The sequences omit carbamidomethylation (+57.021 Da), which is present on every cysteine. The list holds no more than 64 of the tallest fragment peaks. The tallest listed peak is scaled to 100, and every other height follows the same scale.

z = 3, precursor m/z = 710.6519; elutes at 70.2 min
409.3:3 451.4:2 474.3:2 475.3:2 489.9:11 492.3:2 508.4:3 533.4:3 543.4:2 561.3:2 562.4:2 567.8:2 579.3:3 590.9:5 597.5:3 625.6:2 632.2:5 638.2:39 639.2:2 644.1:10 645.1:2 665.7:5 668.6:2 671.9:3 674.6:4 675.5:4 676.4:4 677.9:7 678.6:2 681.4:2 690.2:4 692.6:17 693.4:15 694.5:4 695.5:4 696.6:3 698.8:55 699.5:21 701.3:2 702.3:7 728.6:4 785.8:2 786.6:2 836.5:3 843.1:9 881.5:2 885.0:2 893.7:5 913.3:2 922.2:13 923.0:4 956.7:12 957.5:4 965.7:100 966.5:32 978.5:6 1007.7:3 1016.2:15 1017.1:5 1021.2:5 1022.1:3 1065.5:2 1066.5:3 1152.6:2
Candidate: VTSGTNDFDKSPWCTETGK, probability 0.99
PTMs: only the fixed ones; Chemical formula: C90H136N24O34S; Monoisotopic mass: 2128.9371 Da; Share of listed intensity explained: 47%; Cleavages seen: 10 of 18; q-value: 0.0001; Stretches of unproven order: N6-D7, F8-D9, K10-S11, C14-K19
Labelled peaks:
  695.5 y6
  881.5 y7
  978.5 y8
  489.9 y8 2+
  597.5 y10 2+
  728.6 y12 2+
  843.1 y14 2+
  893.7 y15 2+
  922.2 y16 2+
  965.7 y17 2+
  644.1 y17 3+
  1016.2 y18 2+
  675.5 b7
  1152.6 b11
  956.7 y17-H2O 2+
  638.2 y17-H2O 3+

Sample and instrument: Source species: Magallana gigas. Sample details: material: gill mitochondria; extract: phosphoprotein-enriched mitochondrial proteins. The proteins were cleaved with trypsin. Fragmentation type: CID. Fragment tolerance: 0.5 m/z.